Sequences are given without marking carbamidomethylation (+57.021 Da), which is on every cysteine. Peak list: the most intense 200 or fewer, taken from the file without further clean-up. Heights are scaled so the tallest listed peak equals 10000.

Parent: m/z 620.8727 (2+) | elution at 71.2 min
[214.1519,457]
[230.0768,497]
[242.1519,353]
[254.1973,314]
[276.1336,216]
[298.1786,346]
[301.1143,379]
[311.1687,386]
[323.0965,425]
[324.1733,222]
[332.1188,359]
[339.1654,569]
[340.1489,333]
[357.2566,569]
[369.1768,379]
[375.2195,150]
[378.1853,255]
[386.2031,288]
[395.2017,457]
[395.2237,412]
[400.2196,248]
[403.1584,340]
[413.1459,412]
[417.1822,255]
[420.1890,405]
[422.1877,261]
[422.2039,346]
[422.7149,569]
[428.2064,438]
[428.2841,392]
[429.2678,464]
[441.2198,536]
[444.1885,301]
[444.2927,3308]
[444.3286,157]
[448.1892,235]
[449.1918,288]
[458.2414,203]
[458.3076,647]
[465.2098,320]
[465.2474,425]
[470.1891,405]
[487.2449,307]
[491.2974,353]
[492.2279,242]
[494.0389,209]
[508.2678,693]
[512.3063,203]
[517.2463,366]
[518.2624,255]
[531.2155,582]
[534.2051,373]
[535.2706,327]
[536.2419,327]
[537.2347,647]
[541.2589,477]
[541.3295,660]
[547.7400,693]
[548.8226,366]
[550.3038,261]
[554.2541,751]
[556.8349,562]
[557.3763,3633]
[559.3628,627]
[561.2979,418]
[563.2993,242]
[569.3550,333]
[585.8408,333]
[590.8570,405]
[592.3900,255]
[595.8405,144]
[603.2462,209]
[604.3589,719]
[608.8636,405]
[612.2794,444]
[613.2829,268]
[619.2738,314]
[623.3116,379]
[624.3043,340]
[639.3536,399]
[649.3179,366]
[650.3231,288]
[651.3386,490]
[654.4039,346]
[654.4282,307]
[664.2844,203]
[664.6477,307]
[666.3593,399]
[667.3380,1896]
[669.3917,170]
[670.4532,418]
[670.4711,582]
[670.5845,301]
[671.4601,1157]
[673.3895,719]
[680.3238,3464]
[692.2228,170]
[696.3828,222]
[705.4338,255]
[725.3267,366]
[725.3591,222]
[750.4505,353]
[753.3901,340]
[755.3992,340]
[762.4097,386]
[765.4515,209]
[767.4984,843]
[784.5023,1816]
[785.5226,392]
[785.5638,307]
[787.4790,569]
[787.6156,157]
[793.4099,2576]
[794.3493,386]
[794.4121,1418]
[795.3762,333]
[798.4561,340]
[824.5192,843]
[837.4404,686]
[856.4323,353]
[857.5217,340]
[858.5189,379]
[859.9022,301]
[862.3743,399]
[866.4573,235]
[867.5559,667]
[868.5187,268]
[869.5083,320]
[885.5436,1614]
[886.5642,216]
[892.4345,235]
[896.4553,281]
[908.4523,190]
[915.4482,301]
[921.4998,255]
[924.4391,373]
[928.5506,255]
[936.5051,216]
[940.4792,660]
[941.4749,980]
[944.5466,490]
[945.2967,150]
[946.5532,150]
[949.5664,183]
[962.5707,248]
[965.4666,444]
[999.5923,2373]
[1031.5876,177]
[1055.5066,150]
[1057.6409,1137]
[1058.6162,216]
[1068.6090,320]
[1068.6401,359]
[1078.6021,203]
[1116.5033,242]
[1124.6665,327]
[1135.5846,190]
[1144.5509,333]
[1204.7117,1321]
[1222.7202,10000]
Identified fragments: 214.1519 = a2+ | 242.1519 = b2+ | 339.1654 = b3-NH3+ | 444.2927 = y4+ | 491.2974 = y9-H2O++ | 554.2541 = b5-NH3+ | 556.8349 = y10++ | 557.3763 = y5+ | 666.3593 = b6-H2O+ | 667.3380 = b6-NH3+ | 670.4532 = y6+ | 784.5023 = y7+ | 837.4404 = b8-NH3+ | 867.5559 = y8-H2O+ | 868.5187 = y8-NH3+ | 885.5436 = y8+ | 936.5051 = b9-NH3+ | 999.5923 = y9+
First choice: QLNTNLLGVIR (99%)
Mods: none
Backbone bonds with an ion: 7 of 10
Neutral mass: 1239.731 Da

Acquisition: Taxonomy: Flavobacterium johnsoniae. Experimental condition: medium: CYE medium. Peptides were generated by digestion with trypsin. The data come from timsTOF Pro.